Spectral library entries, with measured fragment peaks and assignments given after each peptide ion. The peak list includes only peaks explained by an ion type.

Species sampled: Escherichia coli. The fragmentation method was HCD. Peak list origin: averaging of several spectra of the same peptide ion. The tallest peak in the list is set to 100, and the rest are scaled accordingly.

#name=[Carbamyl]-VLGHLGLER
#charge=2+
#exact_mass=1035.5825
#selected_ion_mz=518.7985
m/z, intensità, assegnazione
72.0818, 66, immonium V
84.0455, 7, immonium E-H2O
86.0975, 100, immonium L/I
110.0720, 45, immonium H
115.0873, 39, a1
143.0821, 44, b1
167.0937, 10, internal GH-CO
175.1197, 34, y1
195.0887, 19, internal GH
251.1510, 10, internal HL
256.1667, 12, b2
304.1628, 7, y2
308.1720, 21, internal LGH
362.7099, 50, y6^2
391.2209, 41, y7^2
447.7629, 41, y8^2
450.2462, 11, b4
474.2689, 68, y4
510.2887, 9, prec-NH3^2
587.3532, 65, y5
724.4124, 20, y6
781.4338, 72, y7
894.5187, 21, y8
Probability: 99%

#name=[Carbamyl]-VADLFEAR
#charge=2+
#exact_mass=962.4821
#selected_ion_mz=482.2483
m/z, intensità, assegnazione
72.0819, 55, immonium V
86.0976, 29, immonium L/I
115.0874, 100, a1
120.0817, 11, immonium F
143.0822, 81, b1
158.0933, 4, y1-NH3
175.1197, 20, y1
186.1238, 3, a2
214.1198, 12, b2
229.1301, 6, y2-NH3
246.1573, 36, y2
300.1566, 5, internal ADL
329.1474, 12, b3
375.1995, 14, y3
522.2686, 46, y4
635.3532, 46, y5
733.3501, 2, y6-NH3
750.3791, 47, y6
821.4182, 57, y7
Probability: 99%